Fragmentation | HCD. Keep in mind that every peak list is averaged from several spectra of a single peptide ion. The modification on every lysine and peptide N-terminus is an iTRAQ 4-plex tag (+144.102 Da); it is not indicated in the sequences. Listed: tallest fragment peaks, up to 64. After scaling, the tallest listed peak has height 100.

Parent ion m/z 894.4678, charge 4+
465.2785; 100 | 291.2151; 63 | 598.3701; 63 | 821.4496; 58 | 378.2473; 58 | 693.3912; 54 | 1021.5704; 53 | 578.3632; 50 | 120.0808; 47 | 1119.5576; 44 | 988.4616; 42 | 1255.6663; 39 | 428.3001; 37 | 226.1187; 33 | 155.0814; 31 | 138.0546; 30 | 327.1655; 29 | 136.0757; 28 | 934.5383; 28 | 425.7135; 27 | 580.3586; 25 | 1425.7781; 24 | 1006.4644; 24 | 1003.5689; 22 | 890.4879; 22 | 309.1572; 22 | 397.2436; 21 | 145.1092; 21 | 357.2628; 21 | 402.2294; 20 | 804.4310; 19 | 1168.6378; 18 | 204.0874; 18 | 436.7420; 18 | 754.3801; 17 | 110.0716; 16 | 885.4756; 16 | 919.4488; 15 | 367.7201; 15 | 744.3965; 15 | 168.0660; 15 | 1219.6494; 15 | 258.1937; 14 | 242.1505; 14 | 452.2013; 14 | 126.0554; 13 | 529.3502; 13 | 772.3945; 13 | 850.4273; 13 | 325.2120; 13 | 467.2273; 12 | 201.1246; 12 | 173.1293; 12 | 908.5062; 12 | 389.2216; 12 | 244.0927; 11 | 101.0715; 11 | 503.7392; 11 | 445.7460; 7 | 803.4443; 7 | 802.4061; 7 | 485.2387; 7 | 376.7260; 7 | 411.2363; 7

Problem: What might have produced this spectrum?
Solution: LVATS[Phospho]PGSSLPGTASASSLLQGLSFSLQDISSK
Probability correct: 98%
Not ruled out: none

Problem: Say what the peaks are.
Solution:
m/z 101.0715: immonium Q
m/z 120.0808: immonium F
m/z 145.1092: cleaved tag
m/z 155.0814: PG internal
m/z 173.1293: SL-CO internal
m/z 201.1246: SL internal
m/z 242.1505: LQ internal
m/z 244.0927: QD internal
m/z 258.1937: b1
m/z 291.2151: y1
m/z 327.1655: PGTA internal
m/z 357.2628: b2
m/z 378.2473: y2
m/z 428.3001: b3
m/z 465.2785: y3
m/z 485.2387: PGTASA internal
m/z 529.3502: b4
m/z 578.3632: y4
m/z 598.3701: b5-H3PO4
m/z 693.3912: y5
m/z 803.4443: y6-H2O
m/z 804.4310: y6-NH3
m/z 821.4496: y6
m/z 850.4273: b7
m/z 919.4488: b8-H2O
m/z 934.5383: y7
m/z 1021.5704: y8
m/z 1119.5576: b10-H2O
m/z 1168.6378: y9
m/z 1219.6494: y23++
m/z 1255.6663: y10
m/z 1425.7781: y12

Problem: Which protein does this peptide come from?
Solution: KAT8 regulatory NSL complex subunit 3 (Kansl3, A2RSY1), residues 731 to 763.

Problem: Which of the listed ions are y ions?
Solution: y1, y2, y3, y4, y5, y6, y7, y8, y9, y10, y12 and y23.

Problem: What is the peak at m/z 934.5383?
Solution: The peak at m/z 934.5383 is assigned to y7, which represents the last 7 residues (LQDISSK), charge 1+.